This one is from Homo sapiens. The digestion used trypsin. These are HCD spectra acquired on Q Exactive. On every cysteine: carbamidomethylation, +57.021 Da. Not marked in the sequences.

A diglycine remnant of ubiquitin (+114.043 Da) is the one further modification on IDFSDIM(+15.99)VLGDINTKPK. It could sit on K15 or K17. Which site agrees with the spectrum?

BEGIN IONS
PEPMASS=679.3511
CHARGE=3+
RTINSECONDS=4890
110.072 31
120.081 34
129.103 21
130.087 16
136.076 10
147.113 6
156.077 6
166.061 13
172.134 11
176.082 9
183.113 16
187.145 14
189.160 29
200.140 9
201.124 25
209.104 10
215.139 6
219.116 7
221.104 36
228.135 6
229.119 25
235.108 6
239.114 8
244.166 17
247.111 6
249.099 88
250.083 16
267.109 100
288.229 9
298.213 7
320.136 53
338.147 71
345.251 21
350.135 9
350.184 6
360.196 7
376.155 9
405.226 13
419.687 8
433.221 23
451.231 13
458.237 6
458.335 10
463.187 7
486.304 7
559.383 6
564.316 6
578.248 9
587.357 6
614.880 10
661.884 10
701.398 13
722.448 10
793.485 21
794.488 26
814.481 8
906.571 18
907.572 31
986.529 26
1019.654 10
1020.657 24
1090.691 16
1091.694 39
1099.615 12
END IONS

Ion evidence (y1 at 147.113 and y2 at 244.166) fits K15, not K17. Modified at K15: IDFSDIM(+15.99)VLGDINTK(+114.04)PK.

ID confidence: 99%
Peak identities:
mz,ion
120.081,immonium F
129.103,y1-H2O
130.087,y1-NH3
147.113,y1
201.124,a2
229.119,b2
244.166,y2
486.304,y3
578.248,b5
587.357,y4
701.398,y5
814.481,y6
986.529,y8
1099.615,y9